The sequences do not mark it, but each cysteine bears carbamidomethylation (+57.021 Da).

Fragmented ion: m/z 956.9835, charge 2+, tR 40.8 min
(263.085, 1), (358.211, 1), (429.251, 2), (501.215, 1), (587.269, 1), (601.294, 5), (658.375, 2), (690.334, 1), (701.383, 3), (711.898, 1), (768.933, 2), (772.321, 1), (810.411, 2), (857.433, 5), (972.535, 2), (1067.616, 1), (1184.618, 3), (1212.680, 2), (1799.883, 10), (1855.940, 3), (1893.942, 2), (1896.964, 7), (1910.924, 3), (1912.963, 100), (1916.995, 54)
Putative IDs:
1) IPFAGDGAVEVRPIIDED - very likely, 90%
Formula: C85H133N21O29
Mass error: -2.8 ppm
Share of listed intensity explained: 60%
Bond coverage: 8 of 17
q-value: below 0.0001
Taxon: Caulobacter vibrioides
Observed mass: 1911.952 Da
Peak assignments: 263.085 [y2+ +ED], 857.433 [y7+], 1184.618 [y10+ +VEV], 1799.883 [y17+], 358.211 [b3+ +IPF], 429.251 [b4+ +A], 601.294 [b6+ +GD], 711.898 [b14++], 810.411 [b9-H2O+], 1912.963 [prec+]

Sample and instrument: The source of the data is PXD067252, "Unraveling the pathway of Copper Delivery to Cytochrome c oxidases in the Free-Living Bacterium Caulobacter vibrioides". Derived from Caulobacter vibrioides NA1000. Digested with trypsin. Note that the instrument was timsTOF Pro.